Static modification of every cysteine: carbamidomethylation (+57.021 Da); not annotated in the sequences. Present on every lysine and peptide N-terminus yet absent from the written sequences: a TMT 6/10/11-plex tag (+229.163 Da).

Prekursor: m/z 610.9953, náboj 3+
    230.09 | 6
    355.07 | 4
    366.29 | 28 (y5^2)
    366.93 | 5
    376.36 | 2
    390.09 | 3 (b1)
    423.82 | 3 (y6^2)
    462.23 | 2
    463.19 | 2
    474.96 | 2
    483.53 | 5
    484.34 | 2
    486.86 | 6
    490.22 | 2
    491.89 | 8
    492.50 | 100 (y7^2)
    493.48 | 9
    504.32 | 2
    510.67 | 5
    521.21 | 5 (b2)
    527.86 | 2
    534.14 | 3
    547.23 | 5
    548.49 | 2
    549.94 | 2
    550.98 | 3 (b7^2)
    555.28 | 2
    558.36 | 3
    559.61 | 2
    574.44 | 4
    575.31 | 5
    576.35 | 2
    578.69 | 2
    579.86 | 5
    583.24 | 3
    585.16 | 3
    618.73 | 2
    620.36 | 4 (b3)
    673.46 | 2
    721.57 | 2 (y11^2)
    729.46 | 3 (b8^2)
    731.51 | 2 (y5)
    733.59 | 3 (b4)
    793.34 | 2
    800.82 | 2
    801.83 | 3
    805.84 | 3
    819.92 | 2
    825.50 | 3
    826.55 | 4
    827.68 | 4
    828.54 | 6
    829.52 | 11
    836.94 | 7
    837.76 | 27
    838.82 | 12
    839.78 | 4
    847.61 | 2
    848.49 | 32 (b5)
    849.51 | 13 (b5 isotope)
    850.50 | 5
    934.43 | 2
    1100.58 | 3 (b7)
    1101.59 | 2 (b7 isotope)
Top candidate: CMVIDHDKAAGR - very strong
Modifications: only the fixed ones
Chemical formula: C71[13C]8H133N21[15N]2O22S2
Monoisotopic mass: 1829.9646 Da
Mass error: -0.3 ppm
Bond coverage: 8 of 11
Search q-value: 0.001
Residues the ladder does not order: A9-R12

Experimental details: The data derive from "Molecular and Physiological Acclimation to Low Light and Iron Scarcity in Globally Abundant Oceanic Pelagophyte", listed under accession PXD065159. The sample was sourced from Pelagomonas calceolata. Conditions of this sample: strain: CCMP1756; material: cells; medium: Aquil synthetic seawater; mixed conditions: iron replete, deplete and resupply at high and low light, day and night, plus pooled reference; fraction: 10. Digested with trypsin. The spectra come from LTQ Orbitrap Velos, and fragmentation was by CID. The fragment scans are low resolution (about ±0.5 m/z).